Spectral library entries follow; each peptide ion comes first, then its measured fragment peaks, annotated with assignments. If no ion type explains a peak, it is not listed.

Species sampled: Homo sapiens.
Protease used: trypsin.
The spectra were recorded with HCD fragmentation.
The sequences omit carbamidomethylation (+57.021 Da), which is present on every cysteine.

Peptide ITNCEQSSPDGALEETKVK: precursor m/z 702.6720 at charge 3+
101.071	17 [immonium Q]
102.055	17 [immonium E]
129.102	86 [y1-H2O]
130.086	25 [y1-NH3]
147.113	38 [y1]
187.144	62 [a2]
197.128	18 [b2-H2O]
198.087	10 [internal TN-H2O]
213.087	34 [internal PD]
215.138	47 [b2]
216.097	19 [internal TN]
230.149	10 [internal TK]
242.149	10 [internal GAL]
246.179	20 [y2]
270.107	25 [internal PDG]
275.080	45 [internal NC]
311.169	16 [b3-H2O]
341.144	25 [internal PDGA]
404.120	23 [internal NCE]
418.136	20 [internal CEQ]
423.748	17 [y7²⁺]
475.327	35 [y4]
593.820	91 [y11²⁺]
604.363	47 [y5]
637.331	18 [y12²⁺]
680.851	30 [y13²⁺]
733.404	78 [y6]
735.870	17 [y14-H2O²⁺]
736.362	27 [y14-NH3²⁺]
744.872	20 [y14²⁺]
800.888	16 [y15-NH3²⁺]
809.402	16 [y15²⁺]
846.499	59 [y7]
889.411	25 [y16²⁺]
946.423	16 [y17²⁺]
946.928	26 [y17²⁺ M+1]
974.563	58 [y9]
996.952	26 [y18²⁺]
1168.607	17 [y11-H2O]
1186.630	100 [y11]
1273.639	26 [y12]
Match confidence: confident, 99%